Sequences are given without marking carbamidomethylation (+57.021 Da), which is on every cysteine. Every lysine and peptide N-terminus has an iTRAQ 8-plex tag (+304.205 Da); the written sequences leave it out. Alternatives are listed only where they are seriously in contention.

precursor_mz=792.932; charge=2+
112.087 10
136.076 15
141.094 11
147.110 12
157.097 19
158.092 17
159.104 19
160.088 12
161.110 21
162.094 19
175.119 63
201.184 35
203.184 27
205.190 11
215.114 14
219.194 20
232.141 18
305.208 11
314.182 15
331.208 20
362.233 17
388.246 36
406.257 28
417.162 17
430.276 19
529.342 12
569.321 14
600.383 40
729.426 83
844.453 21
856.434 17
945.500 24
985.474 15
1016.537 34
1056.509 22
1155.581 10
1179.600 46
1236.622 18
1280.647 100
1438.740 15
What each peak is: y1 = 175.119; y2 = 232.141; y3 = 331.208; y4 = 430.276; y5 = 529.342; y6 = 600.383; y7 = 729.426; y8 = 844.453; y9 = 945.500; y10 = 1016.537; y11 = 1179.600; b1 = 406.257; b2 = 569.321; b5 = 856.434; b6 = 985.474; b7 = 1056.509; b8 = 1155.581; y1-NH3 = 158.092; y2-NH3 = 215.114; y3-NH3 = 314.182; internal VG = 157.097; internal ATDE = 417.162; imm(R-NH3) = 112.087; imm(Y) = 136.076
Shortlist:
* TYATDEAVVVGR 99%
Mods: only the fixed ones | Theoretical neutral mass: 1583.8462 Da | Share of listed intensity explained: 61% | Cleavages seen: 11 of 11 | Protein: AB hydrolase-1 domain-containing protein (PTTT1_LOCUS30, A0A8J9SLI2) | Protein positions: 241-252 | Organism: Phaeodactylum tricornutum | Order not shown by the fragments: none

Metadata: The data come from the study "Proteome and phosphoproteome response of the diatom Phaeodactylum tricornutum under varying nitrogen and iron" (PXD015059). Biological source: Phaeodactylum tricornutum. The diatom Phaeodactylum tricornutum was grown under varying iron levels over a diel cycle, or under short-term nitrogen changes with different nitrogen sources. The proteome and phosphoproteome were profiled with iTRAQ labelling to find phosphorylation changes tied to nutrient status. Sample details: material: cells. The digest was prepared with trypsin. The experiment used LTQ Orbitrap Velos as its mass spectrometer.